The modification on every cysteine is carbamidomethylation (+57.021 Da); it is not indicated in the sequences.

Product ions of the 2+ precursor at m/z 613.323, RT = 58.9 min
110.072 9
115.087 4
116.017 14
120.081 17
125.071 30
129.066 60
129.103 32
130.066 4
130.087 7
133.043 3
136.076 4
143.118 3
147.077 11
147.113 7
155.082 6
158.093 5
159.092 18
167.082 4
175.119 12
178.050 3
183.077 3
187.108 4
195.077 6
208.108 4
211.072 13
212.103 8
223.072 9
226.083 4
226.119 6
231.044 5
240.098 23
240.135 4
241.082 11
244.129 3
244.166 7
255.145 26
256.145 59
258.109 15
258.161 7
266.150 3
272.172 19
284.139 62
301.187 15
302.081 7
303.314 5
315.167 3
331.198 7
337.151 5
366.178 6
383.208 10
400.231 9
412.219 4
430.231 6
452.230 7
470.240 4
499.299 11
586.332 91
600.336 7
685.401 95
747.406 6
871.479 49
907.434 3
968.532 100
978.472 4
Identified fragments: 175.119 y(1), 272.172 y(2), 400.231 y(3), 499.299 y(4), 586.332 y(5), 685.401 y(6), 871.479 y(7), 968.532 y(8), 258.109 b(2), 158.093 y(1)-NH3, 255.145 y(2)-NH3, 383.208 y(3)-NH3, 240.098 b(2)-H2O, 241.082 b(2)-NH3, 337.151 b(3)-H2O, 187.108 int VS, 226.119 int QP, 256.145 int PW-CO, 284.139 int PW, 315.167 int SVQ, 412.219 int SVQP, 470.240 int PWVS, 159.092 imm. W
Call: EQPWVSVQPR (confidence 99%)
Backbone bonds with an ion: 8 of 9
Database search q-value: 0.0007
Protein match: Cytoplasmic dynein 1 heavy chain 1 (Dync1h1, Q9JHU4)
Protein positions: 1346-1355
Observed mass: 1224.631 Da
Order not fixed by the main ion series: E1-Q2

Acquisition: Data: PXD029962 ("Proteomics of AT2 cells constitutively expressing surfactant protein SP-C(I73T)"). Sample organism: Mus musculus. Sample conditions: strain: C57BL/6J; material: isolated lung alveolar type 2 cells; genotype: wild type (WT/CreERT). The digesting enzyme was trypsin. Acquisition details: instrument Q Exactive HF, fragmentation HCD.